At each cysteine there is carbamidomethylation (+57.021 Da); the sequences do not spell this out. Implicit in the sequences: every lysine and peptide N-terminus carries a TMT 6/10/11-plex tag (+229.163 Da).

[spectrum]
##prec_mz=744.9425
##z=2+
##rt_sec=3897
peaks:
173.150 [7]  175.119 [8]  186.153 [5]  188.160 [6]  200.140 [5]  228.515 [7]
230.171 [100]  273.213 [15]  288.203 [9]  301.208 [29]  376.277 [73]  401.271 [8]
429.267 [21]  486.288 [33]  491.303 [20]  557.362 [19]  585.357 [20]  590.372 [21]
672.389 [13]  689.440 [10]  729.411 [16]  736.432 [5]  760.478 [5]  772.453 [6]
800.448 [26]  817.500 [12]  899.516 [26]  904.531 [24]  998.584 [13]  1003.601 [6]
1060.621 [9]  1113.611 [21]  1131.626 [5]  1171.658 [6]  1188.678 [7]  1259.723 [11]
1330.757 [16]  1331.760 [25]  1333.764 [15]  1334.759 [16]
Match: AQGVSGAVVDK
Conf.: 0.99
Modifications: only the fixed ones
Monoisotopic mass: 1487.8713 Da
Mass error: -0.6 ppm
Matched intensity: 81%
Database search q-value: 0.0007
Measured neutral mass: 1487.870 Da
Fragment annotation: y1 at 376.28, y2 at 491.30, y3 at 590.37, y4 at 689.44, y5 at 760.48, y6 at 817.50, y7 at 904.53, y8 at 1003.60, y9 at 1060.62, y10 at 1188.68, b1 at 301.21, b2 at 429.27, b3 at 486.29, b4 at 585.36, b5 at 672.39, b6 at 729.41, b7 at 800.45, b8 at 899.52, b9 at 998.58, b10 at 1113.61, y10-NH3 at 1171.66, a1 at 273.21, a2 at 401.27, a4 at 557.36, a7 at 772.45, prec-NH3++ at 736.43, whole tag at 230.17

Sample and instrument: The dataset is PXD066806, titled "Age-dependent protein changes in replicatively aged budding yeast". Species sampled: Saccharomyces cerevisiae. The study asks which nuclear proteins change in abundance in the earliest stages of replicative aging in budding yeast. Nuclei from young daughter cells (about 0-2 generations) and moderately aged mother cells (about 6-7 generations) from mini-chemostat aging devices were compared by TMT proteomics, with 5 biological replicates per group multiplexed together. Conditions of this sample: strain: BY4743 (diploid); material: isolated nuclei. Protein cleavage by trypsin. The mass spectrometer was Q Exactive.